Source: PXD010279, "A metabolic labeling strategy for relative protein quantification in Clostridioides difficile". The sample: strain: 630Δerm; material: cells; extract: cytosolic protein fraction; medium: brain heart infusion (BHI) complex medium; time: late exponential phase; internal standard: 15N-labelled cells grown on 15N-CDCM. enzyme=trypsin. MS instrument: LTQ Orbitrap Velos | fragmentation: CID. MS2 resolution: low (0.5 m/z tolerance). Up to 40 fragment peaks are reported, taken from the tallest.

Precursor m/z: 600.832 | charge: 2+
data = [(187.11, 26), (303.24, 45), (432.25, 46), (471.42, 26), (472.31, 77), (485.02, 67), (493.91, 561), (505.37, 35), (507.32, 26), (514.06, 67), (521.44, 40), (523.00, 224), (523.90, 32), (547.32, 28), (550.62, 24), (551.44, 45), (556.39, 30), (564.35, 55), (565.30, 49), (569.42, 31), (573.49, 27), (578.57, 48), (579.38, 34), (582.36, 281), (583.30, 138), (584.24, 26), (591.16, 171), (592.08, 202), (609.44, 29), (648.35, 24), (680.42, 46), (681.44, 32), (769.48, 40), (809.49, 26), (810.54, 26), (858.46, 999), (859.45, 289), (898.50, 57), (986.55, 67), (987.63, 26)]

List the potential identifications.
TIKPLTDEQR
Probability: 99%

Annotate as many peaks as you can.
y7 = 858.46, y8 2+ = 493.91, y7 13C = 859.45, precursor-H2O 2+ = 592.08, y8 = 986.55, b8 = 898.50, y3 = 432.25, y2 = 303.24, b7 = 769.48, y4 = 547.32, y8 13C = 987.63, a2 = 187.11, y5 = 648.35